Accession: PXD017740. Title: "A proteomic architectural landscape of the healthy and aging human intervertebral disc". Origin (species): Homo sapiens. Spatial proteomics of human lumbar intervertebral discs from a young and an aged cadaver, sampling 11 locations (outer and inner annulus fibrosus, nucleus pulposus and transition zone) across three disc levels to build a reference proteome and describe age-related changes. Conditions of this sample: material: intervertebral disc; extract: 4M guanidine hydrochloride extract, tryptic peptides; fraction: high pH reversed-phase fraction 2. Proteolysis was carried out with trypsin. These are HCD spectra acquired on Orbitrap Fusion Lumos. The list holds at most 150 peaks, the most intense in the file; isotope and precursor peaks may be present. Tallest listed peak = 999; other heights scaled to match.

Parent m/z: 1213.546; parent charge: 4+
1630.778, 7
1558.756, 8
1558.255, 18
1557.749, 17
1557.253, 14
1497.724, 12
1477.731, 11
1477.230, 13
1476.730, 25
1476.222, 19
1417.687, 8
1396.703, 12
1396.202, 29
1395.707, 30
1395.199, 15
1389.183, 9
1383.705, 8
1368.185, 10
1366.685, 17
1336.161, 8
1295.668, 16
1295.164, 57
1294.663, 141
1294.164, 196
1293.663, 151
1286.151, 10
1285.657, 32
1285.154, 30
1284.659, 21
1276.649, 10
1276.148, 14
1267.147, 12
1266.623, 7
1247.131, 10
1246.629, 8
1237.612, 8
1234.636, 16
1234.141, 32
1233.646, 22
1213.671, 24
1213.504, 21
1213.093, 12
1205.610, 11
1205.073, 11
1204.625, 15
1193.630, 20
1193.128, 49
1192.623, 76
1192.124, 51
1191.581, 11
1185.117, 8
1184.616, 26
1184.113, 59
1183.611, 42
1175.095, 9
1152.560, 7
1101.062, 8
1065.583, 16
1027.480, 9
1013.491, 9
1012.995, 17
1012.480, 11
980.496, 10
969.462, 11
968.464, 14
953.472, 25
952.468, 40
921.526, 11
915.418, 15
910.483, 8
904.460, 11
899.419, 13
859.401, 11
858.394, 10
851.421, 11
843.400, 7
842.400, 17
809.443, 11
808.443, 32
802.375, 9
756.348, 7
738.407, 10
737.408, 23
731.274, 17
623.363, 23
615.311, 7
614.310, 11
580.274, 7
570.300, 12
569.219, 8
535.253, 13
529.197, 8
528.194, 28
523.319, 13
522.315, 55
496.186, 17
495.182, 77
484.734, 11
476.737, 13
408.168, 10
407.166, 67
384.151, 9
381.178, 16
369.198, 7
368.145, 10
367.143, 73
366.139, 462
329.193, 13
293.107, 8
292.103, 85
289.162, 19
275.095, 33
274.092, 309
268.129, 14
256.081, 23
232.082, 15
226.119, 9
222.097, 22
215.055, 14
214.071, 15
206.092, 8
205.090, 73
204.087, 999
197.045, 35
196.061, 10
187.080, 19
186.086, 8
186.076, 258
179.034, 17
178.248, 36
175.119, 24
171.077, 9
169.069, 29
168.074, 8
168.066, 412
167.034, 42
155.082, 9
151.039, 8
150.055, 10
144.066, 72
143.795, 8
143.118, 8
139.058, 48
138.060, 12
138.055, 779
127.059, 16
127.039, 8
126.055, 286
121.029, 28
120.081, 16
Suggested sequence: LGLSFNSISAVDN(HexNAc6Hex5Fuc1NeuAc1)GSLANTPHLR at M+2
Match probability: 90%
Mods: an N-glycan of composition HexNAc6Hex5Fuc1NeuAc1 on N13
Molecular formula: C198H322N38O101
Intensity explained: 73%
Bond coverage: 8 of 22
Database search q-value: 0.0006
Precursor neutral mass: 4850.155 Da (M+2 peak)
Order not fixed by the main ion series: L1-D12, G14-S15, P20-L22
Fragment ions: 175.119 (y(1)) | 522.315 (y(4)) | 623.363 (y(5)) | 737.408 (y(6)) | 808.443 (y(7)) | 921.526 (y(8)) | 1065.583 (y(10)) | 1204.625 (b(12)) | 138.055 (HexNAc fragment oxonium) | 144.066 (HexNAc fragment oxonium) | 168.066 (HexNAc-2H2O oxonium) | 186.076 (HexNAc-H2O oxonium) | 204.087 (HexNAc oxonium) | 274.092 (NeuAc-H2O oxonium) | 292.103 (NeuAc oxonium) | 366.139 (HexHexNAc oxonium) | 528.194 (Hex2HexNAc oxonium) | 1192.124 (Y0++) | 1293.663 (Y1++) | 1366.685 (Y1+Fuc++) | 1395.199 (Y2++) | 1476.222 (Y3++) | 1557.253 (Y4++) | 186.086 (int(AN)) | 120.081 (imm(F)) | 139.058 (HexNAc fragment oxonium M+1) | 169.069 (HexNAc-2H2O oxonium M+1) | 187.080 (HexNAc-H2O oxonium M+1) | 205.090 (HexNAc oxonium M+1) | 206.092 (HexNAc oxonium M+2) | 275.095 (NeuAc-H2O oxonium M+1) | 293.107 (NeuAc oxonium M+1) | 367.143 (HexHexNAc oxonium M+1) | 368.145 (HexHexNAc oxonium M+2) | 523.319 (y(4) M+1) | 529.197 (Hex2HexNAc oxonium M+1) | 738.407 (y(6) M+1) | 809.443 (y(7) M+1) | 1192.623 (Y0++ M+1) | 1193.128 (Y0++ M+2) | 1193.630 (Y0++ M+3) | 1294.164 (Y1++ M+1) | 1294.663 (Y1++ M+2) | 1295.164 (Y1++ M+3) | 1395.707 (Y2++ M+1) | 1396.202 (Y2++ M+2) | 1396.703 (Y2++ M+3) | 1476.730 (Y3++ M+1) | 1477.230 (Y3++ M+2) | 1477.731 (Y3++ M+3) | 1557.749 (Y4++ M+1) | 1558.255 (Y4++ M+2) | 1558.756 (Y4++ M+3)